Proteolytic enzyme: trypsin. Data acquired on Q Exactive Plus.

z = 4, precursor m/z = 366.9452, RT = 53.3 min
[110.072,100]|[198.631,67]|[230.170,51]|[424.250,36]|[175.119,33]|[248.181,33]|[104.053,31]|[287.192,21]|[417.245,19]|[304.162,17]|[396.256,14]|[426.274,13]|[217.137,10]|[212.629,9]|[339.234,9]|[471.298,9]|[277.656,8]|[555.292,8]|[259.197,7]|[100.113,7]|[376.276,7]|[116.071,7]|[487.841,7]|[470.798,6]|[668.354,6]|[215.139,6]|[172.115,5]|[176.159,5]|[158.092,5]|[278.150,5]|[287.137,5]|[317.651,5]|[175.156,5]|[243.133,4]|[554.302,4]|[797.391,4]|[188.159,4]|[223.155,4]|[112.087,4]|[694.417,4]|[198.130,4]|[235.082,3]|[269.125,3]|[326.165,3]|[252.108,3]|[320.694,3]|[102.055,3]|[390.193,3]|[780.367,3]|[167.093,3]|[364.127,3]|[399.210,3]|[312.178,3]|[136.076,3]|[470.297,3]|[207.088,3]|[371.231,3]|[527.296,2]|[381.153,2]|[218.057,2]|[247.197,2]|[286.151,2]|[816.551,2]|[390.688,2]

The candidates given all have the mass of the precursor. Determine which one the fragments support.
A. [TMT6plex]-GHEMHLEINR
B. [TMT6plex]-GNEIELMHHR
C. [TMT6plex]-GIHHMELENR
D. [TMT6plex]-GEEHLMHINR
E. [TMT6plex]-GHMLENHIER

Option E, [TMT6plex]-GHMLENHIER. b and y ions matched in the spectrum: 4 for A, 3 for B, 2 for C, 2 for D and 13 for E.

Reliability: high, 99%
Ion assignments:
102.055  imm. E
104.053  imm. M
110.072  imm. H
112.087  imm. R-NH3
158.092  y1-NH3
175.119  y1
212.629  b2^2+
215.139  internal LE-CO
230.170  cleaved tag
243.133  internal LE
252.108  internal NH
259.197  a1
277.656  y4^2+
278.150  b3^2+
286.151  y2-H2O
287.137  y2-NH3
287.192  b1
304.162  y2
326.165  y5-NH3^2+
381.153  internal ENH
390.193  y6-H2O^2+
390.688  y6-NH3^2+
396.256  a2
399.210  b5^2+
417.245  y3
424.250  b2
527.296  a3
554.302  y4
555.292  b3
668.354  y5
780.367  y6-NH3
797.391  y6